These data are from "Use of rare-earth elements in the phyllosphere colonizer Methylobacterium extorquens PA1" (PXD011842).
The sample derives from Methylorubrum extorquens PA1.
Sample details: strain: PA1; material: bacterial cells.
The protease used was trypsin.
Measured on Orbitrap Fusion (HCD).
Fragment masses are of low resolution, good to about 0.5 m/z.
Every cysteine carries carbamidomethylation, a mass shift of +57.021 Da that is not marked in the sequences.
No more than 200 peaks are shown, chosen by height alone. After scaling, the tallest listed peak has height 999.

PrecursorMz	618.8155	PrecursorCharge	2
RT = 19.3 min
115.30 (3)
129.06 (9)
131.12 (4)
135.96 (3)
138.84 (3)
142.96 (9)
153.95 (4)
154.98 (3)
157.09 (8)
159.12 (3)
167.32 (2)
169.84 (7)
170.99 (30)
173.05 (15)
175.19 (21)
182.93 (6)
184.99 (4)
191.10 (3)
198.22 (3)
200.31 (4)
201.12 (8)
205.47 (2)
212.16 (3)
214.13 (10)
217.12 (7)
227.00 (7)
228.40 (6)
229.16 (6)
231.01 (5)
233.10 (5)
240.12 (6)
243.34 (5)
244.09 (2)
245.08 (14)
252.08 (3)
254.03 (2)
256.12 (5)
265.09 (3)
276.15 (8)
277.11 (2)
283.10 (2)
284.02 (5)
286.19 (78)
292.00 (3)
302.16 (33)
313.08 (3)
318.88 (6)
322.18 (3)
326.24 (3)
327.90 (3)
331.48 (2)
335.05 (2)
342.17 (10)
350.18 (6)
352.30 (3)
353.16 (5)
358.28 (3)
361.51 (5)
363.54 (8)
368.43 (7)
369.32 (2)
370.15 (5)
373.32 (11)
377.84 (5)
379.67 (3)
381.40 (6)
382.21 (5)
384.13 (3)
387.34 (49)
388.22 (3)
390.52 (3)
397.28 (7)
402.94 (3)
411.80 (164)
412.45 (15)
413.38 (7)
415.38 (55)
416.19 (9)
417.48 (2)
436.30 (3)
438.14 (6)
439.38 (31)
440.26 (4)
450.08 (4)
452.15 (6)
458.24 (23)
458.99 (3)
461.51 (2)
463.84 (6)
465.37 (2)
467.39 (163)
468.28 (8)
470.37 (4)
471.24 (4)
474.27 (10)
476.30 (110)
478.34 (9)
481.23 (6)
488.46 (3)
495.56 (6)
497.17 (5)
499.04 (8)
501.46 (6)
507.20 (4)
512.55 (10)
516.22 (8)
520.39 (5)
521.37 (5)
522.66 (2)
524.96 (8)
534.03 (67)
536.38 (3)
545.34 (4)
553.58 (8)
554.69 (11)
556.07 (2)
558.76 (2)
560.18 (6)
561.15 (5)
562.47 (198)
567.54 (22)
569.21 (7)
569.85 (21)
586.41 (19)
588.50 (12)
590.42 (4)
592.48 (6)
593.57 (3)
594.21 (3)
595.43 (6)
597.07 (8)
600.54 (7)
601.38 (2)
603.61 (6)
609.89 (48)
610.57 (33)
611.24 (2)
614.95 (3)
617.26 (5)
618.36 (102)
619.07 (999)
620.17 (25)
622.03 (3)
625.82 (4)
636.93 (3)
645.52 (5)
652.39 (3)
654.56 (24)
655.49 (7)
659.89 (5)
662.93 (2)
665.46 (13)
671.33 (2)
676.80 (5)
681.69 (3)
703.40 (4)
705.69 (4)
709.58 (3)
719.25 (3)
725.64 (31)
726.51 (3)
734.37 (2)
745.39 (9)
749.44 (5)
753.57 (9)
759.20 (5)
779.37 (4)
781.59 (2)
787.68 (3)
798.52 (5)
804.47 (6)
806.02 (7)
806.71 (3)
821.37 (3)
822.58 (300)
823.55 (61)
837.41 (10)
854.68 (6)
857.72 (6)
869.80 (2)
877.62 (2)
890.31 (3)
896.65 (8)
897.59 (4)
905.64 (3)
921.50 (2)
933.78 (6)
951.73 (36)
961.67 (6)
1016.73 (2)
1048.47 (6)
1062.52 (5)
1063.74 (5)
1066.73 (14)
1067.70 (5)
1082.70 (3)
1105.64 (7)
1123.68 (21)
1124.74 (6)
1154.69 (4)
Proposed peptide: IGDEPASKYTR
Certainty: secure, 99%
PTMs: none; Calculated mass: 1235.6146 Da; Precursor mass error: +1.5 ppm; Bond coverage: 10 of 10; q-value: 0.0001; Species: Methylorubrum extorquens; Precursor neutral mass: 1235.616 Da; Stretches of unproven order: none
Interpreted peaks: 175.19 = y1 | 439.38 = y3 | 567.54 = y4 | 654.56 = y5 | 725.64 = y6 | 822.58 = y7 | 411.80 = y7^2 | 951.73 = y8 | 476.30 = y8^2 | 1066.73 = y9 | 534.03 = y9^2 | 1123.68 = y10 | 562.47 = y10^2 | 170.99 = b2 | 286.19 = b3 | 415.38 = b4 | 512.55 = b5 | 961.67 = b9 | 467.39 = y8-H2O^2 | 1105.64 = y10-H2O | 397.28 = b4-H2O | 387.34 = a4 | 609.89 = p-H2O^2 | 416.19 = b4 13C | 440.26 = y3 13C | 655.49 = y5 13C | 726.51 = y6 13C | 823.55 = y7 13C | 1067.70 = y9 13C | 1124.74 = y10 13C